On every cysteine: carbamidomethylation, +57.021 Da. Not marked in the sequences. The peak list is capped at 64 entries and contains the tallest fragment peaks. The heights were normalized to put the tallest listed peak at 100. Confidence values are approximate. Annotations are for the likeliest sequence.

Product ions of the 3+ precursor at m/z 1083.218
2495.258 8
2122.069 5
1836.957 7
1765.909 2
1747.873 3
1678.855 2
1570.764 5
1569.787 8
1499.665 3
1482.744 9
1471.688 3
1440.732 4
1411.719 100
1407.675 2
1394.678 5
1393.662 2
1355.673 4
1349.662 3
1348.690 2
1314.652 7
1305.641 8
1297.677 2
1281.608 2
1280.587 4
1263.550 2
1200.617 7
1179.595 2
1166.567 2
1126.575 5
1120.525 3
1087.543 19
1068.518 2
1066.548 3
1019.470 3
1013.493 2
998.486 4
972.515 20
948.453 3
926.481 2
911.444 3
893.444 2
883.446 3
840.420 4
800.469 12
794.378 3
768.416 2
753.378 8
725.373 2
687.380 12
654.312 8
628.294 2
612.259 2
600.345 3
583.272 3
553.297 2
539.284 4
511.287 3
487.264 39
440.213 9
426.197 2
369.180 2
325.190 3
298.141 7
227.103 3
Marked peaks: 487.264 is y4 | 600.345 is y5 +I | 687.380 is y6 +S | 800.469 is y7 +I | 972.515 is y9 +GD | 1087.543 is y10 +D | 1200.617 is y11 +I | 1314.652 is y12 +N | 1411.719 is y13 +P | 1482.744 is y14 +A | 1569.787 is y15 +S | 2122.069 is y20 | 2495.258 is y24 | 1297.677 is y25 2+ +V | 298.141 is b3 +APE | 369.180 is b4 +A | 426.197 is b5 +G | 539.284 is b6 +L | 654.312 is b7 +D | 753.378 is b8 +V | 840.420 is b9 +S | 911.444 is b10 +A | 998.486 is b11 +S | 1126.575 is b12 +K | 1678.855 is b17 | 1765.909 is b18 +S | 883.446 is b18 2+ | 1836.957 is b19 +A | 1394.678 is y13-NH3 | 893.444 is b10-H2O | 1747.873 is b18-H2O | 511.287 is a6 | 227.103 is PE internal | 325.190 is PNI internal | 440.213 is PDLN internal | 553.297 is PDLNL internal | 583.272 is PEAGLD internal | 612.259 is PNIDGD internal
Leading candidate: APEAGLDVSASKPDLNLSAPNIDGDISIPNTR
Match confidence: 0.99
Lower-ranked matches: nothing close
Modified residues: none; Theoretical neutral mass: 3246.6368 Da; Intensity explained: 82%; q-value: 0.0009; Protein match: Neuroblast differentiation-associated protein AHNAK (si:ch211-125o16.4, A0A8M2B557); Protein positions: 329-360; Protein's organism: Danio rerio; Neutral mass: 3246.632 Da; Residues the ladder does not order: A1-E3, P13-L17, G24-D25, P29-R32

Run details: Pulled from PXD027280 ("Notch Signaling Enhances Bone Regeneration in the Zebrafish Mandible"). Sampled organism(s): Danio rerio. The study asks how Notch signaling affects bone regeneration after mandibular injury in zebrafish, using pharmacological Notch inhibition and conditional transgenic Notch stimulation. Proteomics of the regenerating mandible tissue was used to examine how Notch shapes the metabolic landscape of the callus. For digestion, trypsin was used. Spectra from Q Exactive HF. Where isotope peaks gave a fragment's charge, it was converted to its singly charged m/z.